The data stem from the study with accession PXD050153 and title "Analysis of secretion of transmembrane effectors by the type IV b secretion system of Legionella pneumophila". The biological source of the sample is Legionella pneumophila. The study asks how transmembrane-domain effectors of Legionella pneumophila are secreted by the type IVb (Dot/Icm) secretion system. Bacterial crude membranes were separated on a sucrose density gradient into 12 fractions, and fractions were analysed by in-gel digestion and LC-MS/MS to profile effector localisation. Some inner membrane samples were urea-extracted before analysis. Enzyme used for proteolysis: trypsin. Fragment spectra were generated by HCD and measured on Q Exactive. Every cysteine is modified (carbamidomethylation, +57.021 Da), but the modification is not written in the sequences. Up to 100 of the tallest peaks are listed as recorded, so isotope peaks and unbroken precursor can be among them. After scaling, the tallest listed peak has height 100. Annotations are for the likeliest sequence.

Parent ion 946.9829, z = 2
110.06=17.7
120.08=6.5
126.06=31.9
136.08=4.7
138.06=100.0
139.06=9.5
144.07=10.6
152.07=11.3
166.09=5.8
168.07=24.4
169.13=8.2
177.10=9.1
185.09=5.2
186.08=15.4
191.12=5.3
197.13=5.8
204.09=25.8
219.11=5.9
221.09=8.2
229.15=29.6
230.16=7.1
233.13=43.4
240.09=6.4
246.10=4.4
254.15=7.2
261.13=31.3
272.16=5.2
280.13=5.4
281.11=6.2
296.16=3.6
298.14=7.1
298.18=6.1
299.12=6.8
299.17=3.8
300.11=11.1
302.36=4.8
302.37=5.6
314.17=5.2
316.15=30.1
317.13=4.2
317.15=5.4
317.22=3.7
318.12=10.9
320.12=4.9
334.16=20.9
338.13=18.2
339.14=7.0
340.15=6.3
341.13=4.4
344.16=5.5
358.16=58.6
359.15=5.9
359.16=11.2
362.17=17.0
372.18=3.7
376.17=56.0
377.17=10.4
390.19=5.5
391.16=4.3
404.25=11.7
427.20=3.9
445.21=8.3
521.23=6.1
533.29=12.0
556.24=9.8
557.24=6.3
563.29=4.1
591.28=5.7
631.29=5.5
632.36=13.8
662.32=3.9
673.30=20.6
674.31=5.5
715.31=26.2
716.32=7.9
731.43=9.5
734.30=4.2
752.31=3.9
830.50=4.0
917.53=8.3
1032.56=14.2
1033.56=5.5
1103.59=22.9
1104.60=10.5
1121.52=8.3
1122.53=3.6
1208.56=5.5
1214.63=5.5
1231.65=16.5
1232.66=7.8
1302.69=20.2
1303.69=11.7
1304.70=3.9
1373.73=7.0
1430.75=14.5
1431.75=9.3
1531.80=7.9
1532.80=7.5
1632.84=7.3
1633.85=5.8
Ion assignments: 317.22 [y3+], 404.25 [y4+], 533.29 [y5+], 632.36 [y6+], 731.43 [y7+], 830.50 [y8+], 917.53 [y9+], 1032.56 [y10+], 1103.59 [y11+], 1231.65 [y12+], 1302.69 [y13+], 1373.73 [y14+], 1430.75 [y15+], 1531.80 [y16+], 1632.84 [y17+], 261.13 [b2+], 362.17 [b3+], 591.28 [b6+], 662.32 [b7+], 1214.63 [y12-NH3+], 197.13 [b2-CH4SO+], 298.18 [b3-CH4SO+], 344.16 [b3-H2O+], 445.21 [b4-H2O+], 233.13 [a2+], 563.29 [a6+], 298.14 [int. VES-H2O], 316.15 [int. VES], 317.15 [int. VES isotope], 1033.56 [y10+ isotope], 1104.60 [y11+ isotope], 1232.66 [y12+ isotope], 1303.69 [y13+ isotope], 1304.70 [y13+ 2nd isotope], 1431.75 [y15+ isotope], 1532.80 [y16+ isotope], 1633.85 [y17+ isotope]
Candidates:
1. M(ox)ITTGAAQADSVVVESGLK	very strong
Formula: C79H137N21O30S; Error: -2.6 ppm; Intensity explained: 35%; Bond coverage: 15 of 18; Observed mass: 1891.951 Da; Order not fixed by the main ion series: M1-I2, G17-K19